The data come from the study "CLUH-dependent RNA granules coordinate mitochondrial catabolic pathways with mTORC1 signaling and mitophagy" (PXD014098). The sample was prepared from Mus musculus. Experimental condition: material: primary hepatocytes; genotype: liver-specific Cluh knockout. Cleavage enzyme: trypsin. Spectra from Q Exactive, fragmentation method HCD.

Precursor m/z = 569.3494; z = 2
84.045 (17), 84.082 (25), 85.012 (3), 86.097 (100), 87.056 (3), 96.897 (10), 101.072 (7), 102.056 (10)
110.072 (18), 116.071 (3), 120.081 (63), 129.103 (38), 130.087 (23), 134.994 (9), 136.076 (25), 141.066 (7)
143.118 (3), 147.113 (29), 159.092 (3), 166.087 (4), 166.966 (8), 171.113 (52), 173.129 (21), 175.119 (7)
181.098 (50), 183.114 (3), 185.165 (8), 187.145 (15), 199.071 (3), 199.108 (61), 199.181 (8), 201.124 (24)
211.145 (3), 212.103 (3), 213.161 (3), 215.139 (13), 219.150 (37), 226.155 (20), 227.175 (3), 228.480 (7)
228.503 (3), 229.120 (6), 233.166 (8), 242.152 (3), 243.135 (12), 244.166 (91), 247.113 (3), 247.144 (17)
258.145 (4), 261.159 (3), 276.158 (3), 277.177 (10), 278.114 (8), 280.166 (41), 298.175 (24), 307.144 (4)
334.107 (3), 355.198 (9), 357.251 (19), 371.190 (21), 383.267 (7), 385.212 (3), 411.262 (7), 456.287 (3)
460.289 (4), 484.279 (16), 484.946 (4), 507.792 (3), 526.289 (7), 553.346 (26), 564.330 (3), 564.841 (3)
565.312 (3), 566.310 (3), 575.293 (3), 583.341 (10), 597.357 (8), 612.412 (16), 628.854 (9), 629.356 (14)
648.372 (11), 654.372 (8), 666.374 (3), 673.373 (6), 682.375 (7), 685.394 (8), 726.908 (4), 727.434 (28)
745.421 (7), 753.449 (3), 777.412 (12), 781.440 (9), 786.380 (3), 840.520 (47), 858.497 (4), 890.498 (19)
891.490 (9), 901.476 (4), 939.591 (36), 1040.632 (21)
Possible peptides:
* PTVIDGVVLPK (confidence 0.75)
* PTVLDGVVLPK (confidence 0.20)
Labelled peaks, taking the likeliest candidate: [(147.113, "y1+"), (244.166, "y2+"), (357.251, "y3+"), (612.412, "y6+"), (727.434, "y7+"), (840.520, "y8+"), (939.591, "y9+"), (1040.632, "y10+"), (199.108, "b2+"), (298.175, "b3+"), (411.262, "b4+"), (526.289, "b5+"), (682.375, "b7+"), (781.440, "b8+"), (129.103, "y1-H2O+"), (130.087, "y1-NH3+"), (226.155, "y2-H2O+"), (181.098, "b2-H2O+"), (280.166, "b3-H2O+"), (171.113, "a2+"), (383.267, "a4+"), (753.449, "a8+"), (173.129, "int(TV-CO)"), (183.114, "int(TV-H2O)"), (185.165, "int(VI-CO)"), (201.124, "int(TV)"), (211.145, "int(LP)"), (213.161, "int(VI)"), (229.120, "int(ID)"), (371.190, "int(DGVV)"), (385.212, "int(VIDG)"), (84.082, "immonium K-NH3"), (86.097, "immonium L/I")]